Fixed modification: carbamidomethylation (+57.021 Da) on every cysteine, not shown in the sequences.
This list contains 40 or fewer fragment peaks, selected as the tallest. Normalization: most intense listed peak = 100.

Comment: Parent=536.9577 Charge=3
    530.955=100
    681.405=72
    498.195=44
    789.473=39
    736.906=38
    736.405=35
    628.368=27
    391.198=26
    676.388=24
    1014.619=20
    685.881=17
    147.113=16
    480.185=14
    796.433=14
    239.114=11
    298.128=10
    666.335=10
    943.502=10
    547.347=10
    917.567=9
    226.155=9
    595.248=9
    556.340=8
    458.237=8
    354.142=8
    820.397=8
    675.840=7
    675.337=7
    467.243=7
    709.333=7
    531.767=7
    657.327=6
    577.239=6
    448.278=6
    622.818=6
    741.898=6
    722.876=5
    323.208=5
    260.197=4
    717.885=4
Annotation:
y(1) 147.113
internal-PK 226.155
b(2) 239.114
y(2) 260.197
b(6)^2+ 298.128
internal-PPK 323.208
b(3) 354.142
y(4) 448.278
b(9)-H2O^2+ 458.237
b(9)^2+ 467.243
b(5)-H2O 480.185
b(5) 498.195
prec-H2O^3+ 530.955
b(10)^2+ 531.767
y(5) 547.347
y(10)^2+ 556.340
b(6)-H2O 577.239
b(6) 595.248
b(12)-H2O^2+ 622.818
y(12)^2+ 628.368
b(13)-H2O^2+ 666.335
b(13)^2+ 675.337
b(13)^2+ isotope 675.840
y(6) 676.388
y(13)^2+ 685.881
b(14)-H2O^2+ 722.876
y(14)^2+ 736.405
y(14)^2+ isotope 736.906
y(7) 789.473
b(8) 820.397
y(8) 917.567
y(9) 1014.619
Likeliest peptide: HTN[+0.9840]SGPPKLEVTSIK
Chance of being right: 99%
Theoretical neutral mass: 1607.8519 Da
Precursor error: -0.4 ppm
Cleavages seen: 12 of 14
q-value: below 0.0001
Source protein: Uncharacterized protein (FEAC_28420, A0A0D8FT56)
Organism: Ferrimicrobium acidiphilum

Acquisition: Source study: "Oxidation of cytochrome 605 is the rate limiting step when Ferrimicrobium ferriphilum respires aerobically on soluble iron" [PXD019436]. The biological source of the sample is Ferrimicrobium acidiphilum DSM 19497. Conditions of this sample: strain: DSM 19497; material: cells. Digestion: trypsin. Peptides were fragmented with HCD and the spectra were recorded on Orbitrap Fusion.